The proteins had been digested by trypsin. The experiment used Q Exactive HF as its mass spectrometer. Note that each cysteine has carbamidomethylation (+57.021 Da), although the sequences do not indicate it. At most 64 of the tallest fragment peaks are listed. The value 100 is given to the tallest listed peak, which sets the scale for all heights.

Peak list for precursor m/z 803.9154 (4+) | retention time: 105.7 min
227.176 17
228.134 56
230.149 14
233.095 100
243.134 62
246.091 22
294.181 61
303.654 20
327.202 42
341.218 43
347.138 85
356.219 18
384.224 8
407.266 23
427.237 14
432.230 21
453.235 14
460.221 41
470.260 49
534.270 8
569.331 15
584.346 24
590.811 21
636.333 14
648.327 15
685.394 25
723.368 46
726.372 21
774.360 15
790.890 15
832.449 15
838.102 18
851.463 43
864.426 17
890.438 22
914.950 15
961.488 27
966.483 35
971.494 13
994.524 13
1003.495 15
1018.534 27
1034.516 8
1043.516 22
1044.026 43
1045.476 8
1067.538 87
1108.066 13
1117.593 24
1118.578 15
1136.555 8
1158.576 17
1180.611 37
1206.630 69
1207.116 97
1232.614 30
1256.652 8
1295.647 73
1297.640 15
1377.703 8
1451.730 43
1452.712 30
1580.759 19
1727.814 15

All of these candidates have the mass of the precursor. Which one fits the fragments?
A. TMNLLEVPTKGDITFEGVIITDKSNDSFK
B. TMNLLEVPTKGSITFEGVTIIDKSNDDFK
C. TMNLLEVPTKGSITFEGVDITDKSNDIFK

(C)

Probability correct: 99%
Assignments: internal-LL 227.176, internal-NL 228.134, internal-TK 230.149, b2 233.095, internal-LE 243.134, internal-MN 246.091, y2 294.181, internal-PTK 327.202, internal-NLL 341.218, b3 347.138, internal-LLE 356.219, internal-PTKG 384.224, y3 407.266, a4 432.230, b4 460.221, internal-NLLE 470.260, y9^2 534.270, y10^2 590.811, y5 636.333, y11^2 648.327, y6 723.368, y13^2 726.372, y14^2 790.890, y7 851.463, y15^2 864.426, y16^2 914.950, y8 966.483, y17^2 971.494, y19-H2O^2 1034.516, y19^2 1043.516, y19^2 isotope 1044.026, y9 1067.538, y10 1180.611, y22^2 1206.630, y11 1295.647, y12-NH3 1377.703, y13 1451.730, y14 1580.759